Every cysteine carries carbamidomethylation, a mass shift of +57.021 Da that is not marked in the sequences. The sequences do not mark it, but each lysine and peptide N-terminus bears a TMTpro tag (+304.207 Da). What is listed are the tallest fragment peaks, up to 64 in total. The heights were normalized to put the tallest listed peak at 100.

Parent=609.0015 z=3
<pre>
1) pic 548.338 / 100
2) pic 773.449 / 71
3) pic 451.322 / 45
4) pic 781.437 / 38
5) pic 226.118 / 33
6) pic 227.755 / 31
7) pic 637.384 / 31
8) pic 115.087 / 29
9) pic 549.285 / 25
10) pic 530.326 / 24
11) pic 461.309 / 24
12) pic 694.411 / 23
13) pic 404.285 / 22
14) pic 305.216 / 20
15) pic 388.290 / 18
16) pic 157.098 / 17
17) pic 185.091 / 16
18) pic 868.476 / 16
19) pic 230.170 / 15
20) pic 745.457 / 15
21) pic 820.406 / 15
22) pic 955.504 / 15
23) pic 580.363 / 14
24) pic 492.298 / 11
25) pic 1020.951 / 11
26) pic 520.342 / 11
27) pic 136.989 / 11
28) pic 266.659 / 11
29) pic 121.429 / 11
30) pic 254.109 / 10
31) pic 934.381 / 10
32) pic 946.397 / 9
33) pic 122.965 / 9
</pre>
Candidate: VGSPQPSSSGGEK [0.99]
Modifications: only the fixed ones
Formula: C65[13C]14H131N17[15N]4O27
Calculated mass: 1823.9874 Da
Error: -2.6 ppm
Backbone bonds with an ion: 11 of 12
Neutral mass: 1823.983 Da
Fragment annotation: 157.098 internal SP-CO, 185.091 internal SP, 226.118 internal PQ, 305.216 whole tag, 404.285 b1, 451.322 y1, 461.309 b2, 520.342 a3, 530.326 b3-H2O, 548.338 b3, 580.363 y2, 637.384 y3, 694.411 y4, 745.457 a5, 773.449 b5, 781.437 y5, 868.476 y6, 955.504 y7

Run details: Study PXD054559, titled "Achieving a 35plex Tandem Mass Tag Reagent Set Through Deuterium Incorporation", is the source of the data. Biological source: Homo sapiens. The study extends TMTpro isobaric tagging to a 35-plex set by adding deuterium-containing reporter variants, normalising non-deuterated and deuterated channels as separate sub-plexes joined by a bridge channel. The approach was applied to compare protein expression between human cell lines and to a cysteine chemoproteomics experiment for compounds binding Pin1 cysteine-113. Experimental condition: material: cells. Protein cleavage by trypsin. Method used for fragmentation: HCD.